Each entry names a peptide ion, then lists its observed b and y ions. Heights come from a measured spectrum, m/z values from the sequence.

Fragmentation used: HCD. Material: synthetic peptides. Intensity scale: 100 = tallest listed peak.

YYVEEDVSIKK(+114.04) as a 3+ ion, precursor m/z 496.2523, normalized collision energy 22
261.156 ... 10 "y1";
295.187 ... 9 "y4++";
327.134 ... 69 "b2";
344.721 ... 7 "y5++";
389.251 ... 13 "y2";
402.235 ... 2 "y6++";
426.202 ... 11 "b3";
466.756 ... 5 "y7++";
502.335 ... 15 "y3";
531.277 ... 20 "y8++";
555.245 ... 7 "b4";
580.812 ... 100 "y9++";
589.367 ... 62 "y4";
662.343 ... 19 "y10++";
684.288 ... 4 "b5";
688.435 ... 9 "y5";
799.314 ... 34 "b6";
803.462 ... 12 "y6";
898.383 ... 3 "b7";
932.505 ... 26 "y7";
1061.547 ... 7 "y8"

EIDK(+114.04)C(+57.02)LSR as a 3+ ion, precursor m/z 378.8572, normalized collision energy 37
175.119 ... 50 "y1";
262.151 ... 100 "y2";
268.136 ... 2 "y4++";
375.235 ... 74 "y3";
535.266 ... 68 "y4";
777.404 ... 2 "y5";
892.431 ... 2 "y6"

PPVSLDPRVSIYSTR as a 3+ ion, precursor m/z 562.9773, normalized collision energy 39
175.119 ... 9 "y1";
195.113 ... 3 "b2";
294.181 ... 3 "b3";
363.199 ... 2 "y3";
381.213 ... 2 "b4";
491.277 ... 2 "y8++";
494.297 ... 1 "b5";
524.793 ... 2 "b10++";
526.262 ... 2 "y4";
539.804 ... 100 "y9++";
609.324 ... 16 "b6";
697.375 ... 2 "y12++";
726.378 ... 6 "y6";
746.910 ... 2 "y13++";
795.436 ... 3 "y14++";
825.446 ... 9 "y7"

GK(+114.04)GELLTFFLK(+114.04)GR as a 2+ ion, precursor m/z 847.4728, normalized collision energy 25
175.119 ... 21 "y1";
232.140 ... 29 "y2";
300.167 ... 34 "b2";
474.278 ... 26 "y3";
486.231 ... 27 "b4";
587.362 ... 25 "y4";
599.315 ... 33 "b5";
712.399 ... 47 "b6";
734.431 ... 46 "y5";
813.446 ... 24 "b7";
881.499 ... 50 "y6";
960.515 ... 16 "b8";
982.547 ... 100 "y7";
1095.631 ... 73 "y8";
1107.583 ... 20 "b9";
1208.715 ... 49 "y9";
1394.779 ... 80 "y11";
1462.805 ... 25 "b11"

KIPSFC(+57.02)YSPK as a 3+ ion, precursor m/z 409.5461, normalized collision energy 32
147.113 ... 27 "y1";
242.186 ... 14 "b2";
244.166 ... 100 "y2";
247.634 ... 1 "y4++";
327.649 ... 4 "y5++";
331.198 ... 42 "y3";
339.239 ... 3 "b3";
401.184 ... 3 "y6++";
426.271 ... 24 "b4";
493.226 ... 2 "y8++";
494.261 ... 34 "y4";
573.340 ... 6 "b5";
654.292 ... 38 "y5";
801.360 ... 5 "y6";
888.392 ... 5 "y7"

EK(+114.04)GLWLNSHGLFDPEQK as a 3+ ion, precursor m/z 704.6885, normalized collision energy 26
147.113 ... 10 "y1";
275.171 ... 13 "y2";
372.188 ... 23 "b2";
429.209 ... 3 "b3";
501.267 ... 100 "y4";
535.767 ... 6 "y9++";
542.293 ... 3 "b4";
579.283 ... 5 "y10++";
616.294 ... 7 "y5";
618.810 ... 2 "b10++";
636.304 ... 14 "y11++";
692.846 ... 21 "y12++";
748.886 ... 2 "b12++";
763.362 ... 8 "y6";
785.886 ... 32 "y13++";
806.399 ... 25 "b13++";
841.457 ... 2 "b6";
842.428 ... 8 "y14++";
870.939 ... 75 "y15++";
876.446 ... 6 "y7";
933.468 ... 17 "y8";
955.500 ... 3 "b7";
983.476 ... 2 "b16++";
1070.526 ... 11 "y9";
1157.559 ... 3 "y10"

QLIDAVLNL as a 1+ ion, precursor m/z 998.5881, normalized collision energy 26
242.150 ... 16 "b2";
246.145 ... 3 "y2";
355.234 ... 13 "b3";
359.229 ... 7 "y3";
470.261 ... 14 "b4";
529.334 ... 5 "y5";
541.298 ... 44 "b5";
640.366 ... 100 "b6";
644.361 ... 5 "y6";
753.451 ... 47 "b7";
757.445 ... 4 "y7";
867.493 ... 18 "b8"

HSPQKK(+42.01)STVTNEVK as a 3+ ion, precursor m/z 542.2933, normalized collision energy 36
147.113 ... 34 "y1";
225.098 ... 100 "b2";
246.181 ... 35 "y2";
374.709 ... 10 "b6++";
375.224 ... 7 "y3";
395.719 ... 1 "y7++";
418.225 ... 4 "b7++";
450.210 ... 14 "b4";
468.749 ... 5 "b8++";
489.267 ... 15 "y4";
518.283 ... 3 "b9++";
578.305 ... 14 "b5";
588.335 ... 9 "y10++";
590.314 ... 37 "y5";
625.828 ... 12 "b11++";
652.364 ... 1 "y11++";
689.383 ... 20 "y6";
690.349 ... 8 "b12++";
700.891 ... 26 "y12++";
744.407 ... 12 "y13++";
748.410 ... 3 "b6";
790.430 ... 25 "y7";
835.442 ... 3 "b7";
877.463 ... 57 "y8";
1035.558 ... 1 "b9";
1047.568 ... 20 "y9";
1175.663 ... 11 "y10";
1303.722 ... 1 "y11"

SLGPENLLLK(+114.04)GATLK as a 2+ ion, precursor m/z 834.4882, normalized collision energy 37
147.113 ... 31 "y1";
201.123 ... 24 "b2";
258.145 ... 10 "b3";
260.197 ... 23 "y2";
361.245 ... 27 "y3";
432.282 ... 19 "y4";
484.240 ... 6 "b5";
489.303 ... 100 "y5";
598.283 ... 4 "b6";
705.919 ... 3 "y12++";
711.367 ... 5 "b7";
731.441 ... 92 "y6";
844.525 ... 83 "y7";
957.609 ... 87 "y8";
1070.693 ... 31 "y9";
1184.736 ... 30 "y10";
1313.779 ... 9 "y11";
1410.832 ... 5 "y12";
1467.853 ... 8 "y13"